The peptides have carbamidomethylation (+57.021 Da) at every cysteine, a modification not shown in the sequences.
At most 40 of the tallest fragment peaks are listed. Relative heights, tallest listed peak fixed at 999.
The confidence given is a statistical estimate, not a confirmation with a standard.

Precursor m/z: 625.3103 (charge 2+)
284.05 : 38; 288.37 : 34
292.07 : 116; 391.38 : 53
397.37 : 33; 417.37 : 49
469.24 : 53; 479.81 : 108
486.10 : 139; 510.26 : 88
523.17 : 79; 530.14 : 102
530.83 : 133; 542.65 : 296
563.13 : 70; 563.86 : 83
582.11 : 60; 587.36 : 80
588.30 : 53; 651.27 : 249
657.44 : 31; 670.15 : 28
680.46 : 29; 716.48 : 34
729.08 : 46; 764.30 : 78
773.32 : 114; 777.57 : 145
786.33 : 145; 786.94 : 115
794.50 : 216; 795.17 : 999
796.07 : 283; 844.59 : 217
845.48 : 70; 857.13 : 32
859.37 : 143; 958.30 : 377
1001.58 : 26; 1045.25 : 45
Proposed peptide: [Acetyl]-QMALLPYVSGE, 85%
PTMs: acetylation on the N-terminus; Error: +0.0 ppm; Explained intensity: 23%; Bonds covered: 4 of 10; Protein's organism: Bacillus subtilis; Neutral mass: 1248.606 Da; Order taken from the database: Q1-L4, P6-Y7, S9-E11
Peak assignments: y_3 292.07 | y_6 651.27 | y_7 764.30 | b_4 486.10 | b_7 859.37 | b_8 958.30 | b_2-18 284.05 | b_4-17 469.24

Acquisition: Organism of origin: Bacillus subtilis subsp. subtilis str. 168. The study looks for new ribosome rescue factors in Bacillus subtilis and identifies YlmH as a ribosome-associated quality control factor. Proteomics of anti-FLAG pull-downs (YlmH-FLAG, other tagged proteins and an untagged control) confirmed that YlmH co-purifies with 50S ribosomal subunit proteins. Experimental condition: strain: 168; material: cells; medium: LB; extract: anti-FLAG affinity pull-down, in-gel tryptic digest. The enzyme used for digestion was trypsin. The experiment used Q Exactive Plus as its mass spectrometer. Fragment masses are of low resolution, good to about 0.5 m/z.